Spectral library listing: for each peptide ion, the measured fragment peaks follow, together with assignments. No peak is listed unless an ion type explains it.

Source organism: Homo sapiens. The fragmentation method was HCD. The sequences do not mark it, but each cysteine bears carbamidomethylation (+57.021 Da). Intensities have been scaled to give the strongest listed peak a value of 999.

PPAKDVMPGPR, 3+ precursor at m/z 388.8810
141.103 = 25 (internal-PA-CO); 155.082 = 32 (internal-PG); 169.098 = 20 (internal-PA); 175.120 = 53 (y1); 213.628 = 148 (y4++); 255.145 = 62 (y2-NH3);
272.173 = 57 (y2); 297.194 = 20 (internal-PAK); 304.675 = 27 (b6++); 312.167 = 32 (y3-NH3); 329.195 = 132 (y3); 394.247 = 23 (b4);
409.222 = 107 (y4-NH3); 412.220 = 21 (internal-PAKD); 426.248 = 999 (y4); 491.263 = 29 (b5-H2O); 509.273 = 80 (b5); 534.290 = 54 (y10++);
557.288 = 71 (y5); 580.345 = 55 (a6); 608.343 = 56 (b6); 642.327 = 11 (internal-PAKDVM); 656.358 = 34 (y6); 739.384 = 26 (b7);
771.383 = 48 (y7); 899.479 = 30 (y8); 970.522 = 11 (y9)
Estimated confidence: near certain, 99%

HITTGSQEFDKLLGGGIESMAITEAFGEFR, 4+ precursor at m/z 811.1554
110.072 = 93 (H immonium); 120.081 = 143 (F immonium); 175.120 = 105 (y1); 203.103 = 49 (internal-TT); 215.140 = 50 (internal-IT); 223.156 = 234 (a2);
231.098 = 107 (internal-TE); 251.151 = 282 (b2); 285.156 = 53 (internal-LGGG); 302.135 = 64 (internal-TEA); 305.162 = 50 (y2-NH3); 322.188 = 349 (y2);
352.199 = 62 (b3); 427.704 = 56 (b8++); 451.231 = 112 (y3); 508.253 = 509 (y4); 510.268 = 70 (b5); 585.642 = 67 (b17+++);
597.302 = 72 (b6); 628.657 = 63 (b18+++); 655.322 = 617 (y5); 657.668 = 118 (b19+++); 670.342 = 82 (b12-H2O++); 679.343 = 179 (b12++);
725.360 = 134 (b7); 726.359 = 779 (y6); 735.885 = 260 (b13++); 764.395 = 81 (b14++); 792.907 = 74 (b15++); 796.402 = 55 (b23+++);
821.417 = 456 (b16++); 854.405 = 181 (b8); 855.401 = 589 (y7); 877.959 = 257 (b17++); 942.481 = 247 (b18++); 956.450 = 999 (y8);
976.992 = 506 (b19-H2O++); 985.998 = 350 (b19++); 1001.472 = 146 (b9); 1051.522 = 147 (b20++); 1069.535 = 458 (y9); 1078.032 = 59 (b21-H2O++);
1078.529 = 93 (b21-NH3++); 1087.038 = 306 (b21++); 1116.498 = 156 (b10); 1140.572 = 304 (y10); 1143.589 = 72 (b22++); 1358.648 = 66 (y12)
Estimated confidence: near certain, 99%

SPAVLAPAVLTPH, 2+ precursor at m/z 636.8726
156.077 = 159 (y1); 185.093 = 299 (b2); 235.121 = 87 (y2-H2O); 253.130 = 794 (y2); 256.130 = 768 (b3); 268.166 = 119 (internal-PAV);
327.203 = 443 (a4); 337.188 = 114 (b4-H2O); 354.178 = 104 (y3); 355.200 = 551 (b4); 381.251 = 104 (internal-PAVL); 468.282 = 509 (b5);
482.298 = 145 (internal-PAVLT); 521.310 = 322 (b6-H2O); 539.321 = 405 (b6); 734.422 = 999 (y7); 805.459 = 391 (y8); 918.540 = 396 (y9);
919.560 = 178 (b10)
Estimated confidence: near certain, 99%

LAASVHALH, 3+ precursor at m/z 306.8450
110.072 = 752 (H immonium); 115.088 = 340 (internal-AA-CO); 131.083 = 58 (internal-AS-CO); 143.083 = 227 (internal-AA); 156.078 = 999 (y1); 157.135 = 334 (a2);
159.077 = 34 (internal-AS); 159.114 = 301 (internal-SV-CO); 181.108 = 29 (internal-HA-CO); 185.130 = 116 (b2); 187.109 = 44 (internal-SV); 209.105 = 345 (internal-HA);
212.105 = 152 (internal-AAS-H2O); 230.115 = 136 (internal-AAS); 237.136 = 121 (internal-VH); 239.134 = 185 (y4++); 251.152 = 130 (y2-H2O); 269.163 = 441 (y2);
322.189 = 200 (y3-H2O); 324.170 = 121 (internal-SVH); 332.183 = 68 (y6++); 340.200 = 379 (y3); 395.207 = 274 (internal-ASVH); 421.260 = 70 (internal-VHAL);
477.261 = 407 (y4); 576.326 = 46 (y5); 579.326 = 42 (b6); 663.363 = 141 (y6)
Estimated confidence: near certain, 99%